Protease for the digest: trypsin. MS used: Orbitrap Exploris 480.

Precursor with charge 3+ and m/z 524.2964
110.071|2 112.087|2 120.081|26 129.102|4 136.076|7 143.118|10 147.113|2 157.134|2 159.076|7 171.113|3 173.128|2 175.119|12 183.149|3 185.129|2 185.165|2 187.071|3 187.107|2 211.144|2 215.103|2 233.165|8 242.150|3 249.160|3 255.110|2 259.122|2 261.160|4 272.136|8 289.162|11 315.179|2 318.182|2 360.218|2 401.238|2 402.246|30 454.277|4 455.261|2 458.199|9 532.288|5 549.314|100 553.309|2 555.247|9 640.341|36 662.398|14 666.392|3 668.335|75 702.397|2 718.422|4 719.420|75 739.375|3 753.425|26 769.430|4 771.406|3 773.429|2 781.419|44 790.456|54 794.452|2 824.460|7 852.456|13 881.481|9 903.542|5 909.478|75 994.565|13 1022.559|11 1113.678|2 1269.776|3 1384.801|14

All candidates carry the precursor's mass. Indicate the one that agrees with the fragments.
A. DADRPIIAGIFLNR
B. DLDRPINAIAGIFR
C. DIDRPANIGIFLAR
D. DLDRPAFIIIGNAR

A. Compare the matched b and y ions: 20 for A, 1 for B, 3 for C and 3 for D.

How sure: high, 99%
Interpreted peaks:
175.12 y(1)
289.16 y(2)
402.25 y(3)
549.31 y(4)
662.40 y(5)
719.42 y(6)
360.22 y(6)^2
790.46 y(7)
903.54 y(8)
1113.68 y(10)
1269.78 y(11)
1384.80 y(12)
187.07 b(2)
458.20 b(4)
555.25 b(5)
668.34 b(6)
781.42 b(7)
852.46 b(8)
909.48 b(9)
1022.56 b(10)
272.14 y(2)-NH3
532.29 y(4)-NH3
702.40 y(6)-NH3
773.43 y(7)-NH3
159.08 a(2)
640.34 a(6)
753.43 a(7)
824.46 a(8)
881.48 a(9)
994.57 a(10)
143.12 GI-CO internal
157.13 IA-CO internal
171.11 GI internal
183.15 PI-CO internal
185.13 IA internal
211.14 PI internal
233.17 IF-CO internal
242.15 IAG internal
261.16 IF internal
318.18 GIF internal
112.09 imm. R-NH3
120.08 imm. F